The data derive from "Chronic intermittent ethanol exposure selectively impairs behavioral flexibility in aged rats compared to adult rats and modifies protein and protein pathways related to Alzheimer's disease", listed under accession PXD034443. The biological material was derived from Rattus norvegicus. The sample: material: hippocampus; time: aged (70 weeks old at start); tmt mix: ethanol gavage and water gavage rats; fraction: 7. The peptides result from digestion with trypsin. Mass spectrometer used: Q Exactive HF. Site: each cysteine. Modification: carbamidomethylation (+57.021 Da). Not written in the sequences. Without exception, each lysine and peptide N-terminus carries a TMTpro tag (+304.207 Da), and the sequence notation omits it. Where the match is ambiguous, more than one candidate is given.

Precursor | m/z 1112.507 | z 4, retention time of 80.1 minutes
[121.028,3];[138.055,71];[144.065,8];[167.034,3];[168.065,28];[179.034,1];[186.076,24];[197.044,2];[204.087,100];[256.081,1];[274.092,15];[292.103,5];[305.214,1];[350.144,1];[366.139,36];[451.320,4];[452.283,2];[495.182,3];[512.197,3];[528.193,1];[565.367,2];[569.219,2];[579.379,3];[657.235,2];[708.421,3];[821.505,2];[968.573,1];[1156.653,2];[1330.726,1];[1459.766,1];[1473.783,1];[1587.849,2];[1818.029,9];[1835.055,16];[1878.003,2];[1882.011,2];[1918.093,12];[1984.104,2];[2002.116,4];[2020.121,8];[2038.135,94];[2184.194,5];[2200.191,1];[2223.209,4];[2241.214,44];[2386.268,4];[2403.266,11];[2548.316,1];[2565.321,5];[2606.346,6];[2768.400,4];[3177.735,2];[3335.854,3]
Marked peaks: 451.320 y1, 579.379 y2, 708.421 y3, 821.505 y4, 968.573 y5, 1156.653 y7, 452.283 b1, 565.367 b2, 138.055 ox HexNAc fragment, 144.065 ox HexNAc fragment, 168.065 ox HexNAc-2H2O, 186.076 ox HexNAc-H2O, 204.087 ox HexNAc, 274.092 ox NeuAc-H2O, 292.103 ox NeuAc, 366.139 ox HexHexNAc, 512.197 ox HexHexNAcFuc, 528.193 ox Hex2HexNAc, 657.235 ox HexHexNAcNeuAc, 1835.055 Y0, 2038.135 Y1, 2184.194 Y1+Fuc, 2241.214 Y2, 2403.266 Y3, 2565.321 Y4, 305.214 cleaved tag
Potential peptides:
* FINSTFLEQK, glycosylated (about 2612 Da of glycan, composition uncertain), 90%